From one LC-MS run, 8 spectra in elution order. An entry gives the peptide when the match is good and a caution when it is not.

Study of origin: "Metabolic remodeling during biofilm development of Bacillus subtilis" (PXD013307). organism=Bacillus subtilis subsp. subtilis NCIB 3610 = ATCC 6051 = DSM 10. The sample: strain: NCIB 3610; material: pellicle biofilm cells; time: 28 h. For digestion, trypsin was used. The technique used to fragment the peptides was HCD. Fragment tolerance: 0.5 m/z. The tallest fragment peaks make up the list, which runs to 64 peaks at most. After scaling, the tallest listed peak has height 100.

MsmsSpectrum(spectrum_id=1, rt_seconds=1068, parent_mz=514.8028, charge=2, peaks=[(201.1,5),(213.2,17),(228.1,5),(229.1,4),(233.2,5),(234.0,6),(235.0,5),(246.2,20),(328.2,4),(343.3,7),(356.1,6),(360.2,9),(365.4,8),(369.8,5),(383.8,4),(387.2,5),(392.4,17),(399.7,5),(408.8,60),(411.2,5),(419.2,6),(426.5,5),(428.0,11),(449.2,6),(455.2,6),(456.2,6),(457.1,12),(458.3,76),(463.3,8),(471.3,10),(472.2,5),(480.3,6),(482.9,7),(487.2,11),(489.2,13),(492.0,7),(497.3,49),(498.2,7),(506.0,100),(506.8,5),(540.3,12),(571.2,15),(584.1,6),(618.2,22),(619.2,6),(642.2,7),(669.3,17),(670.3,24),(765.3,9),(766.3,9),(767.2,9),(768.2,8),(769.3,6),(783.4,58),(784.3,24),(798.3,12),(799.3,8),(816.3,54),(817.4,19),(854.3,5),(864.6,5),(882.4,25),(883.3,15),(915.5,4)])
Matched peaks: y2 +VK = 246.2 | y3 +N = 360.2 | y4 +E = 489.2 | y5 +E = 618.2 | y6 +K(but) = 816.3 | y6^2 = 408.8 | y7 +V = 915.5 | y7^2 = 458.3 | b2 +LV = 213.2 | b3 +K(but) = 411.2 | b4 +E = 540.3 | b5 +E = 669.3 | b6 +N = 783.4 | b6^2 = 392.4 | b7 +V = 882.4 | y2-18 = 228.1 | y4-18 = 471.3 | b6-18 = 765.3 | b6-17 = 766.3 | precursor-18^2 = 506.0 | y5+i = 619.2 | b6+i = 784.3 | y6+i = 817.4 | b7+i = 883.3
Best hit: LVK(but)EENVK (confidence 0.90)
Molecular formula: C46H81N11O15; Theoretical neutral mass: 1027.5914 Da; Order taken from the database: none

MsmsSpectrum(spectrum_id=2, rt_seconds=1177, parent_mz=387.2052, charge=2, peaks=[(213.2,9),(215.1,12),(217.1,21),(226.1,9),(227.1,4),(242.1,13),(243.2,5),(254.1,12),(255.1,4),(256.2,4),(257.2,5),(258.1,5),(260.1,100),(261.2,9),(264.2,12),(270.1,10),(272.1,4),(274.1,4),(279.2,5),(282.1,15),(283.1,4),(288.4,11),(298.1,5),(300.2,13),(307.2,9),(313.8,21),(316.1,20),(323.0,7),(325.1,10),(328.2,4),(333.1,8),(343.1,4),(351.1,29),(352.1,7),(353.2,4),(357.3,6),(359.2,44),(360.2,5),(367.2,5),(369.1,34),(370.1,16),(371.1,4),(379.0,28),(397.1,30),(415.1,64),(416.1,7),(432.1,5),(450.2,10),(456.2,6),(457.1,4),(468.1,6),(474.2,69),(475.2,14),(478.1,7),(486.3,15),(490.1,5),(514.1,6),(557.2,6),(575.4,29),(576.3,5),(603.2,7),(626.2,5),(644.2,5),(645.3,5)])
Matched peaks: y2 +IK = 260.1 | y3 +V = 359.2 | y4 +D = 474.2 | y6 +ST(-h2o) = 644.2 | b2 +ES = 217.1 | b3 +T(-h2o) = 300.2 | b4 +D = 415.1 | b5 +V = 514.1 | y2-18 = 242.1 | b3-18 = 282.1 | b4-18 = 397.1 | a3 = 272.1 | y3+i = 360.2 | b4+i = 416.1 | y4+i = 475.2
Best hit: EST(-h2o)DVIK (confidence 0.55) / ES(-h2o)TDVIK (confidence 0.30) / anything else (confidence 0.15)
The doubt is over which residue is modified.

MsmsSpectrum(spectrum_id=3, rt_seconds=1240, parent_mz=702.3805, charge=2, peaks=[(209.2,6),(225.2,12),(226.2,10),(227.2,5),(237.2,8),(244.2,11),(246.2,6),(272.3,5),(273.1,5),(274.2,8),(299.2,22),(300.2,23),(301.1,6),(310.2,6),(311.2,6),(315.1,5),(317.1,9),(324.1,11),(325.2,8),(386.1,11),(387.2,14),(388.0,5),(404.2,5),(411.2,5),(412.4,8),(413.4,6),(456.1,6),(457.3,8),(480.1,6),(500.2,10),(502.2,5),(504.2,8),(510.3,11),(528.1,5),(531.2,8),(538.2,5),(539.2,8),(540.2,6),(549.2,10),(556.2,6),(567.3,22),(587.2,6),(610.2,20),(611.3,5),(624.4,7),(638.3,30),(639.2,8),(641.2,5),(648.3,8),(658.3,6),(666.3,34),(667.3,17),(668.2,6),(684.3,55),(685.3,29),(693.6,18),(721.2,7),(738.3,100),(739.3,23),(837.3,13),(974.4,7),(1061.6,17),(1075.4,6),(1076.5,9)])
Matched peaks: y4 = 504.2 | y5 +H = 641.2 | y6 +P = 738.3 | y7 +V = 837.3 | y8 +H = 974.4 | y9 +S = 1061.6 | y9^2 = 531.2 | b3 +GVS = 244.2 | b6 +VSH = 567.3 | b7 +V = 666.3 | y6-17 = 721.2 | b6-18 = 549.2 | b7-18 = 648.3 | a4 = 315.1 | a6 = 539.2 | a7 = 638.3 | precursor-18^2 = 693.6 | b7+i = 667.3 | y6+i = 739.3
Best hit: GVSVSHVPHSNRK (confidence 0.99)
Molecular formula: C59H98N22O18; Theoretical neutral mass: 1402.7429 Da; Order taken from the database: G1-S3, S10-K13

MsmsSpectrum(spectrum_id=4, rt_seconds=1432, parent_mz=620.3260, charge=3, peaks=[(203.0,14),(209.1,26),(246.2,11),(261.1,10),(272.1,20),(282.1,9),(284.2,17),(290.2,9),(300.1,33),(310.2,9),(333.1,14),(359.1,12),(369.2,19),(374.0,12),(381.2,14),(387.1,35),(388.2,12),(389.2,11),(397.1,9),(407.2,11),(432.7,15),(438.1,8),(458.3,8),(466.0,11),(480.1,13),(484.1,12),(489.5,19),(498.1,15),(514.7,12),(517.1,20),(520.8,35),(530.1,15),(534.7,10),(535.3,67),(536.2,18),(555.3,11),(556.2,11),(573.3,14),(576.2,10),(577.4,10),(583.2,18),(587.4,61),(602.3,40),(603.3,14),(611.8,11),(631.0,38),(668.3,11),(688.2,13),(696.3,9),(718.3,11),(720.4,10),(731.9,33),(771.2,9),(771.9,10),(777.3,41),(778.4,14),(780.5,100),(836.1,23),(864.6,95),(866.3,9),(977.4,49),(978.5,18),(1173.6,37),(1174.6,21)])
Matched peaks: y2 +HK = 284.2 | y3 +P = 381.2 | y4 +G = 438.1 | y5 +P = 535.3 | y7 +GK = 720.4 | y8 +G = 777.3 | y9 +S = 864.6 | y10 +L = 977.4 | y12 +PV = 1173.6 | y12^2 = 587.4 | y13^2 +S = 631.0 | y15^2 +SD = 731.9 | y16^2 +P = 780.5 | y16^3 = 520.8 | b3 +AVE = 300.1 | b4 +P = 397.1 | b5 +S = 484.1 | b10^2 = 498.1 | b3-18 = 282.1 | b7-18 = 668.3 | a3 = 272.1 | a4 = 369.2 | y9^2 or b9-18^2 = 432.7 | y10^2 or b10-18^2 = 489.5 | y5+i = 536.2 | y8+i = 778.4 | y10+i = 978.5 | y12+i = 1174.6
Best hit: AVEPSDSPVLSGGKPGPHK (confidence 0.99)
Molecular formula: C81H131N23O27; Theoretical neutral mass: 1857.9585 Da; Order taken from the database: A1-E3, P8-V9, G13-K14, H18-K19

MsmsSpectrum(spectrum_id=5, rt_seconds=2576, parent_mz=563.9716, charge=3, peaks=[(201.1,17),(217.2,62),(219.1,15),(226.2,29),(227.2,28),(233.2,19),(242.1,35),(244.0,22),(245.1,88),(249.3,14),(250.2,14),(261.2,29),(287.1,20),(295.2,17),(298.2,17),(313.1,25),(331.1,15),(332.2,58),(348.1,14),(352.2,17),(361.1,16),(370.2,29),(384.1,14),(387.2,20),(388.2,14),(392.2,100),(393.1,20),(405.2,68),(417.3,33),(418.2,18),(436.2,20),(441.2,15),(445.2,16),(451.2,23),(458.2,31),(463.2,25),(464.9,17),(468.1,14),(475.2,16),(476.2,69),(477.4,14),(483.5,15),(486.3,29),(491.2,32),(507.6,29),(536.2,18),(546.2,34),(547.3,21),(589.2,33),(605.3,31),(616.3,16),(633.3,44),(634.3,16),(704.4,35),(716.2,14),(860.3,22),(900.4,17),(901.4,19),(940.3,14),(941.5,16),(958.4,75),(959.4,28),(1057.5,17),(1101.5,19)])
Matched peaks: y2 +NK = 261.2 | y3 +S = 348.1 | y4 +G = 405.2 | y5 +A = 476.2 | y6 +L = 589.2 | y6^2 = 295.2 | y7 +D = 704.4 | y10 +GS(-h2o)A = 901.4 | y10^2 = 451.2 | y11 +G = 958.4 | y12 +V = 1057.5 | b2 +KI = 242.1 | b4 +PF = 486.3 | b5 +F = 633.3 | b9^2 = 458.2 | b11 +AD = 1101.5 | y3-17 = 331.1 | y4-18 = 387.2 | b5-17 = 616.3 | a5 = 605.3 | y5+i = 477.4 | b5+i = 634.3 | y11+i = 959.4
Best hit: KIPFFVGGS(-h2o)ADLAGSNK (confidence 0.85) / anything else (confidence 0.15)
Molecular formula: C78H120N20O22; Theoretical neutral mass: 1688.8886 Da; Order taken from the database: K1-I2, P3-F4, G8-S9, N16-K17

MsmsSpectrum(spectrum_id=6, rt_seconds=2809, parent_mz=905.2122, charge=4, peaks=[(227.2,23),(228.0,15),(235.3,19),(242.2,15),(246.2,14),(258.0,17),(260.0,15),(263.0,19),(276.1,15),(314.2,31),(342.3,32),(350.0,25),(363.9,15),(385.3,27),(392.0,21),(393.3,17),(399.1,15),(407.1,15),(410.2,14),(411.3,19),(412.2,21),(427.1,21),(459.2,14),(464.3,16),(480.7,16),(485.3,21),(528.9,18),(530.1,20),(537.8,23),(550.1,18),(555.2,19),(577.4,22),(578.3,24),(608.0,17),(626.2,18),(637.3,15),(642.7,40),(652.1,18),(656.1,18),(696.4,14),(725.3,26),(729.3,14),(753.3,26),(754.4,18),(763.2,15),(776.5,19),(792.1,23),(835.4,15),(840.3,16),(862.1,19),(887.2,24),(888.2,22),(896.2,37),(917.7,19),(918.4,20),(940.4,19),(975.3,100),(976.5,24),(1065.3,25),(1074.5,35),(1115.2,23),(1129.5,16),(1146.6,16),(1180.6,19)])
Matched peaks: y3 +HTK = 385.3 | y5 +QI = 626.2 | y9 = 1074.5 | y28^3 = 940.4 | b3 +PSE = 314.2 | b4 +L = 427.1 | b5 +Q = 555.2 | b6 +T = 656.1 | b25^2 = 1180.6 | b7-18 = 725.3 | b9-17 = 840.3 | y7 or b20^2 = 918.4 | y8 or b21^2 = 975.3
Best hit: PSELQTSGGGSDANVIAGHGIPTVNLAVGYEQIHTK (confidence 0.90)
Molecular formula: C156H249N45O54; Theoretical neutral mass: 3616.8122 Da; Order taken from the database: P1-E3, S7-G8, G9-N25, L26-A27, V28-E31, Q32-I33, H34-K36

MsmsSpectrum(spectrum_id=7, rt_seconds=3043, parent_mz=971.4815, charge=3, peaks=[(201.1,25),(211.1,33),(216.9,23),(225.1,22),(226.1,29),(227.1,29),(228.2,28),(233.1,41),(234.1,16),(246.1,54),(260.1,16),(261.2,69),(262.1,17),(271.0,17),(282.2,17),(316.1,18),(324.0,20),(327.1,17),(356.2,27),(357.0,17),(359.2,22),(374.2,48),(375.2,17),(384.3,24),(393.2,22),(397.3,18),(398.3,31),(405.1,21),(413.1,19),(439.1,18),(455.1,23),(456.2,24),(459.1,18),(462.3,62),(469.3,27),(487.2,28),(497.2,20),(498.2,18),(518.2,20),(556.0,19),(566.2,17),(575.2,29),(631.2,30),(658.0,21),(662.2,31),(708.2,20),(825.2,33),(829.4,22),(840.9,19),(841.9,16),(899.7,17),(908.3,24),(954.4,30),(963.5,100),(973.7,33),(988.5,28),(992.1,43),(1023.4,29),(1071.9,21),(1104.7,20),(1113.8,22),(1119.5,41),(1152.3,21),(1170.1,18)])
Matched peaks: y3 +TER = 405.1 | y4 +L = 518.2 | y5 +L = 631.2 | y6 +K(but) = 829.4 | y8 +GH = 1023.4 | y15^2 = 963.5 | y18^2 +EDG = 1113.8 | y19^2 +I = 1170.1 | b2 +YP = 261.2 | b3 +I = 374.2 | b4 +I = 487.2 | b9 = 988.5 | b17^2 = 973.7 | b3-18 = 356.2 | b4-18 = 469.3 | a2 = 233.1 | b3+i = 375.2
Best hit: YPIISIEDGLDENDWEGHK(but)LLTER (confidence 0.90)
Molecular formula: C130H198N32O44; Theoretical neutral mass: 2911.4240 Da; Order taken from the database: Y1-P2, E7-G9, L10-E16, T22-R24

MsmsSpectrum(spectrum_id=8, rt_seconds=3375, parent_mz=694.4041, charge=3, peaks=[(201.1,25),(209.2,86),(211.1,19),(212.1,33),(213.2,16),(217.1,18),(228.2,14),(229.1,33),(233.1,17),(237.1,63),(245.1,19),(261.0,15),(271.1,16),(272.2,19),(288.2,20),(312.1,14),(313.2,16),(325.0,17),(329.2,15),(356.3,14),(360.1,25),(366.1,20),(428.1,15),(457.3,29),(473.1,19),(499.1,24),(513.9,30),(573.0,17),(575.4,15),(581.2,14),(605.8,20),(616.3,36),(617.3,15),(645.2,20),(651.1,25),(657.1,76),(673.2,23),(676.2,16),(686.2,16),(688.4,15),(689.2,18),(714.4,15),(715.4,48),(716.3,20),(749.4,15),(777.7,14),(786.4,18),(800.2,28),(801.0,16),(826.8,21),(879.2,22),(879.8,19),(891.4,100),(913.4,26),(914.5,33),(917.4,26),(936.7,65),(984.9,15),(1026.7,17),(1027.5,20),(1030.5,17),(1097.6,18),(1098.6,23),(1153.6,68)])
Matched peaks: y2 +LR = 288.2 | y5 +TQV = 616.3 | y6 +V = 715.4 | y7 +K(but) = 913.4 | y7^2 = 457.3 | y8 +L = 1026.7 | y8^2 = 513.9 | y9 +A = 1097.6 | y10^2 +L = 605.8 | y12^2 +TD = 714.4 | y13^2 +A = 749.4 | y14^2 +T = 800.2 | y16^2 +GT = 879.2 | y18^2 +PN = 984.9 | y18^3 = 657.1 | b2 +LP = 211.1 | b3 +N = 325.0 | y2-17 = 271.1 | precursor-18^3 = 688.4 | y5+i = 617.3 | y6+i = 716.3
Best hit: LPNGTTATDLALK(but)VTQVLR (confidence 0.85) / anything else (confidence 0.15)
Molecular formula: C92H161N25O29; Theoretical neutral mass: 2080.1892 Da; Order taken from the database: G4-T5, T8-D9, T15-V17, L18-R19